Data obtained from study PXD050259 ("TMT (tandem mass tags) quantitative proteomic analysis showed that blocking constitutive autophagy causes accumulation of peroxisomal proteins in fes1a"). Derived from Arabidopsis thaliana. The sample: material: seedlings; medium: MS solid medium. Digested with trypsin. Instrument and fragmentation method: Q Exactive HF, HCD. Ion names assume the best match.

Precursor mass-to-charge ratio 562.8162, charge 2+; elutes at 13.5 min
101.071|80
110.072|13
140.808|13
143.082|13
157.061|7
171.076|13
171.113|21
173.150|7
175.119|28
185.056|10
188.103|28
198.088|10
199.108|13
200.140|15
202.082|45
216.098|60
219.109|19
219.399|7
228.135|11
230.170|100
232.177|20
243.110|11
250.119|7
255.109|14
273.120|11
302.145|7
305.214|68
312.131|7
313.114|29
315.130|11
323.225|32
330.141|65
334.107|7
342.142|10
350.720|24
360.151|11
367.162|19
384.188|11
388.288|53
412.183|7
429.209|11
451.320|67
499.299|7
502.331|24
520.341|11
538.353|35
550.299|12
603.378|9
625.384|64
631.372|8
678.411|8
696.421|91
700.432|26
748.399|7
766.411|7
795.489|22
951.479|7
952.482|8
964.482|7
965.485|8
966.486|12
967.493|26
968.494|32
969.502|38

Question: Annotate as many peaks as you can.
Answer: immonium Q (101.071), b2-NH3+ (185.056), b2+ (202.082), a3+ (302.145), tag ion (305.214), b3-H2O+ (312.131), b3-NH3+ (313.114), b3+ (330.141), b4-NH3+ (412.183), b4+ (429.209), y1+ (451.320), y2-H2O+ (520.341), y2+ (538.353), y3+ (625.384), y4-H2O+ (678.411), y4+ (696.421), y5+ (795.489)

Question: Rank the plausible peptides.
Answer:
1) SNQVASSK[TMTpro] [very high, 99%]

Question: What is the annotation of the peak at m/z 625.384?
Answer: Assignment for m/z 625.384: y3+, i.e. the last 3 residues (SSK), charge 1+.